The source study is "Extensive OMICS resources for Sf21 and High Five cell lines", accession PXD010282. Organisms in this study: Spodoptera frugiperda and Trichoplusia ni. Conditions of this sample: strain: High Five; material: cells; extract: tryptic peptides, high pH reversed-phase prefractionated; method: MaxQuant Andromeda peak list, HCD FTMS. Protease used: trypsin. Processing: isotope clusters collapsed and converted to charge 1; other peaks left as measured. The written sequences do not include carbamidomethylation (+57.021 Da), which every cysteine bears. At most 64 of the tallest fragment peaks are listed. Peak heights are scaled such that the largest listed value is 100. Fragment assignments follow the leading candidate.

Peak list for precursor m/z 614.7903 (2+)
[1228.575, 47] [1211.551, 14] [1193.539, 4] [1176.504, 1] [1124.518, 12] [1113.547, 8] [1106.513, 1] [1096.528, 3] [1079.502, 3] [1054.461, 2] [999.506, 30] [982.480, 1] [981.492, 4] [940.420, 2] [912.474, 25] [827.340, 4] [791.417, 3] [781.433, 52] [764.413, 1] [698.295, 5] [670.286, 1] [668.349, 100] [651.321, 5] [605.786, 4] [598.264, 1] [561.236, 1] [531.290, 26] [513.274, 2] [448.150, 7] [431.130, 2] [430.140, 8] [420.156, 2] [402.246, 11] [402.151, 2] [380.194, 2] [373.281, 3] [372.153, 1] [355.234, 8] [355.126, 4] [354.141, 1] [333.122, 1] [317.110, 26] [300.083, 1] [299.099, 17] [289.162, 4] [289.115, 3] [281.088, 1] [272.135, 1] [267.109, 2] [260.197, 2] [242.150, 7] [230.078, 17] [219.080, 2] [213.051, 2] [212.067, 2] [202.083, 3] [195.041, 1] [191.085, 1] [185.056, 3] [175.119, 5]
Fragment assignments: 175.119 [y1 +R] | 289.162 [y2 +N] | 402.246 [y3 +L] | 531.290 [y4 +E] | 668.349 [y5 +H] | 781.433 [y6 +I] | 912.474 [y7 +M] | 999.506 [y8 +S] | 1113.547 [y9 +N] | 230.078 [b2 +DN] | 317.110 [b3 +S] | 448.150 [b4 +M] | 561.236 [b5 +I] | 698.295 [b6 +H] | 827.340 [b7 +E] | 940.420 [b8 +L] | 1054.461 [b9 +N] | 272.135 [y2-NH3] | 513.274 [y4-H2O] | 651.321 [y5-NH3] | 764.413 [y6-NH3] | 981.492 [y8-H2O] | 982.480 [y8-NH3] | 1096.528 [y9-NH3] | 212.067 [b2-H2O] | 213.051 [b2-NH3] | 299.099 [b3-H2O] | 300.083 [b3-NH3] | 430.140 [b4-H2O] | 202.083 [a2] | 289.115 [a3] | 420.156 [a4] | 605.786 [p-H2O^2+] | 1228.575 [p] | 191.085 [SM-CO internal] | 219.080 [SM internal] | 267.109 [HE internal] | 333.122 [NSM internal] | 380.194 [IHE internal]
Assignment: DNSMIHELNR
Probability correct: 0.99
Calculated mass: 1227.5666 Da
Intensity explained: 85%